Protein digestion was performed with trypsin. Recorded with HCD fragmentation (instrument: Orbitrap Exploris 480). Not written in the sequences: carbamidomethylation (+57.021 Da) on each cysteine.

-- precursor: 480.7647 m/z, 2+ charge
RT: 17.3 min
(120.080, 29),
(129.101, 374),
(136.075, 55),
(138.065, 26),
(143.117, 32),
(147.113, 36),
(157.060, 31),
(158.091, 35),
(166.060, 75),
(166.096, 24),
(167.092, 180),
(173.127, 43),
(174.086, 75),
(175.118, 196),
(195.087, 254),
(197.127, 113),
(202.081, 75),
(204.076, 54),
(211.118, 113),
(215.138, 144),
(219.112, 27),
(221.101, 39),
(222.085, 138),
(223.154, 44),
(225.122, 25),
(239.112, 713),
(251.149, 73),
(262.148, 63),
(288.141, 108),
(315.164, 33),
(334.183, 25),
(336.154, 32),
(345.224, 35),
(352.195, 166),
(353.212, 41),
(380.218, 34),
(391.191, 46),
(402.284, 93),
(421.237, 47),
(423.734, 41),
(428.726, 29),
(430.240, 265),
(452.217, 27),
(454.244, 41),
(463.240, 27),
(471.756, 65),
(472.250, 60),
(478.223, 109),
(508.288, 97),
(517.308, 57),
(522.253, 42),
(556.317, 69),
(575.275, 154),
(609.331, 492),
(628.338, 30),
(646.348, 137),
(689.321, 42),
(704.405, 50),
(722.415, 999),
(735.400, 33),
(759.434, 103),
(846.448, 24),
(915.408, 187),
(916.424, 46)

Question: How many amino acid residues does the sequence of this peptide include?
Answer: 8 amino acid residues.

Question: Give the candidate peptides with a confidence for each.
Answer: THLTYAVR (prob. 99%)

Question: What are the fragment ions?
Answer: 175.118 = y1; 345.224 = y3; 508.288 = y4; 609.331 = y5; 722.415 = y6; 430.240 = y7²⁺; 239.112 = b2; 352.195 = b3; 158.091 = y1-NH3; 704.405 = y6-H2O; 421.237 = y7-H2O²⁺; 221.101 = b2-H2O; 334.183 = b3-H2O; 211.118 = a2; 471.756 = prec-H2O²⁺; 472.250 = prec-NH3²⁺; 197.127 = LT-H2O internal; 215.138 = LT internal; 223.154 = HL-CO internal; 251.149 = HL internal; 336.154 = TYA internal; 136.075 = imm. Y

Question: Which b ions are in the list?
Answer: b2 and b3.

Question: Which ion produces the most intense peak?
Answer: m/z 722.415, ion y6, the last 6 residues (LTYAVR), charge 1+.